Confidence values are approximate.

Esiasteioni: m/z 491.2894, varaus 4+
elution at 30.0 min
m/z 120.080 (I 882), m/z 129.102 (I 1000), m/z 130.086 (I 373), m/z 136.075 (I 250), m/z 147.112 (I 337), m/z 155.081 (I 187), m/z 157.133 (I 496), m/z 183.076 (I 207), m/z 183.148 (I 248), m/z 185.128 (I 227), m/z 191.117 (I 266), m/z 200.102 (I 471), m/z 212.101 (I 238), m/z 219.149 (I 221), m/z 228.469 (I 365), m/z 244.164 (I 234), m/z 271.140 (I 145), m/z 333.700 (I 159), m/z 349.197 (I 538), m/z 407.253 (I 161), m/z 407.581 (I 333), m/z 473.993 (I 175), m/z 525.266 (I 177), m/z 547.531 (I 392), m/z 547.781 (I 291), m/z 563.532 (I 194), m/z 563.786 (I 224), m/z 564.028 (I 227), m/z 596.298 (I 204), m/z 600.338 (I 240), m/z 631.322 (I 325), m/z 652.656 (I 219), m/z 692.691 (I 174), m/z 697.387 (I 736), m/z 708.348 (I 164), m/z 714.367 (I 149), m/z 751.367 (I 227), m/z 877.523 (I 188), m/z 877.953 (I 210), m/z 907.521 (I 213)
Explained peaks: {"129.102": "y1-H2O", "130.086": "y1-NH3", "147.112": "y1", "183.076": "b2-NH3", "200.102": "b2", "244.164": "y2", "349.197": "y6^2", "525.266": "b5-NH3", "596.298": "b6-NH3", "600.338": "y5", "697.387": "y6", "907.521": "y8"}
ID: QAVKDAVSKKPIPLENPK [fairly confident, 90%]
Elemental formula: C88H152N24O26; Calculated mass: 1961.1310 Da; Cleavages seen: 6 of 17; Taxon: Homo sapiens; Order not fixed by the main ion series: Q1-A2, V3-K10, P11-I12, L14-N16

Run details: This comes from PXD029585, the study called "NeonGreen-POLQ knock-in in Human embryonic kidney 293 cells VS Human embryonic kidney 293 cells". The biological material was derived from Homo sapiens. Sample conditions: strain: HEK-293T; material: nuclear extract; extract: mNeonGreen-Trap immunoprecipitation. For digestion, trypsin was used. How were the spectra acquired? On Orbitrap Exploris 480, using HCD.